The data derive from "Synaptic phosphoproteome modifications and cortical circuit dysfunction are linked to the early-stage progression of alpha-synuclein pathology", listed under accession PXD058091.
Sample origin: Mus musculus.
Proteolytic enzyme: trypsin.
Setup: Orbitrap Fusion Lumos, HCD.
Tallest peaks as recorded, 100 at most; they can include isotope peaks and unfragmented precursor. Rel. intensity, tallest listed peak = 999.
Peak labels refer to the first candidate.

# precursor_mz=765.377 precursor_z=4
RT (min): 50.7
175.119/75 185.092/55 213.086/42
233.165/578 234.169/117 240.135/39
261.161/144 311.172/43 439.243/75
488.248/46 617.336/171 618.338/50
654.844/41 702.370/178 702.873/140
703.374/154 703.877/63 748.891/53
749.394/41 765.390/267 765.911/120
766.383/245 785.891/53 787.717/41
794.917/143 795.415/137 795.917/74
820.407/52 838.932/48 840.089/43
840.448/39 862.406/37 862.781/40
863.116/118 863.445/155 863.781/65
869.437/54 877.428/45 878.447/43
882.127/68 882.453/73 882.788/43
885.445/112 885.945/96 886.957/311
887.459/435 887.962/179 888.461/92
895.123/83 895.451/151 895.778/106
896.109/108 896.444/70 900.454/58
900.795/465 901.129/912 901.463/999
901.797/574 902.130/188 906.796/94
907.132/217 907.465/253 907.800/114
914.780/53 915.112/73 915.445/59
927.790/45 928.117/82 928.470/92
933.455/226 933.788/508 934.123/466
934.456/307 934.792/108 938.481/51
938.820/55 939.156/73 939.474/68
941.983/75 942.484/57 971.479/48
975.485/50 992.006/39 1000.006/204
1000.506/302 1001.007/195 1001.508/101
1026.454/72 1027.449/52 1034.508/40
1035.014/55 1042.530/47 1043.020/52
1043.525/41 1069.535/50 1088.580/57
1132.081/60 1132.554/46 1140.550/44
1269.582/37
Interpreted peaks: 175.119 [y(1) +R]; 617.336 [y(6)]; 900.454 [y(9) +PAD]; 794.917 [y(16)(2+)]; 886.957 [y(18)(2+) +PS]; 1000.006 [y(20)(2+) +PE]; 895.451 [y(26)(3+)]; 933.455 [y(28)(3+) +GG]; 261.161 [b(2) +FL]; 878.447 [y(18)-NH3(2+)]; 1034.508 [y(21)-H3PO4(2+)]; 1269.582 [b(12)-NH3]; 233.165 [a(2)]; 234.169 [a(2) isotope]; 618.338 [y(6) isotope]; 795.415 [y(16)(2+) isotope]; 795.917 [y(16)(2+) 2nd isotope]; 887.459 [y(18)(2+) isotope]; 887.962 [y(18)(2+) 2nd isotope]; 888.461 [y(18)(2+) 3rd isotope]; 895.778 [y(26)(3+) isotope]; 896.109 [y(26)(3+) 2nd isotope]; 896.444 [y(26)(3+) 3rd isotope]; 933.788 [y(28)(3+) isotope]; 934.123 [y(28)(3+) 2nd isotope]; 934.456 [y(28)(3+) 3rd isotope]; 1000.506 [y(20)(2+) isotope]; 1001.007 [y(20)(2+) 2nd isotope]; 1001.508 [y(20)(2+) 3rd isotope]; 1035.014 [y(21)-H3PO4(2+) isotope]
Proposed peptide: FLGGPARPPS(+79.97)PEPSPSPGPPRPADSLANGR (confidence 90%)
PTMs: phosphorylation on S10; Calculated mass: 3057.4822 Da; Intensity explained: 40%; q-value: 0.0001; From protein: Beta-1 adrenergic receptor (Adrb1, P34971); Protein positions: 265-294; Order not shown by the fragments: F1-L2, P5-S10, P11-E12, P13-S14, P15-R21, P22-D24, S25-G29